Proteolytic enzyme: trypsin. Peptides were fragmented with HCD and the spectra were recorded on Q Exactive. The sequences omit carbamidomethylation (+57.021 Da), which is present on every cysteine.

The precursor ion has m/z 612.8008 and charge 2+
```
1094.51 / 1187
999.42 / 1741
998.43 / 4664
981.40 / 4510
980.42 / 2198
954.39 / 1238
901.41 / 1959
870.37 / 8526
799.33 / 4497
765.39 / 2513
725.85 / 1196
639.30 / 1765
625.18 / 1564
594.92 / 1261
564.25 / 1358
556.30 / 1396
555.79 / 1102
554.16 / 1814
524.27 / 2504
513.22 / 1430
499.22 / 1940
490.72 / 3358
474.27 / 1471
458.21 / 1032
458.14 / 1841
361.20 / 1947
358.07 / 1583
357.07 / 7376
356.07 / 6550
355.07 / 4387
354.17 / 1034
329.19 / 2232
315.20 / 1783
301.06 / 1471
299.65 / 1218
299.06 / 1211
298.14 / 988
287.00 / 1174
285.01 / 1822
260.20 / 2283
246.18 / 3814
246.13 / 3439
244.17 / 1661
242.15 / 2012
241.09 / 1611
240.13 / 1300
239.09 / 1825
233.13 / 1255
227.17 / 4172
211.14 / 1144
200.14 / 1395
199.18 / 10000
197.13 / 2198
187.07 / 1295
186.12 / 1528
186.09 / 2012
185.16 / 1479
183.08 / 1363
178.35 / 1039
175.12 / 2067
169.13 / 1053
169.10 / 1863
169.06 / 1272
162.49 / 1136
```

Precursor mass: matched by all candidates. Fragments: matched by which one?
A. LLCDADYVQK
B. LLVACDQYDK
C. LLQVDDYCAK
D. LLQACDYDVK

D, LLQACDYDVK.

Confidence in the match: 99%
Assignments: 246.18 -> y2 +VK, 361.20 -> y3 +D, 524.27 -> y4 +Y, 639.30 -> y5 +D, 799.33 -> y6 +C, 870.37 -> y7 +A, 998.43 -> y8 +Q, 227.17 -> b2 +LL, 980.42 -> y8-H2O, 981.40 -> y8-NH3, 490.72 -> y8-H2O 2+, 199.18 -> a2, 554.16 -> internal CDYD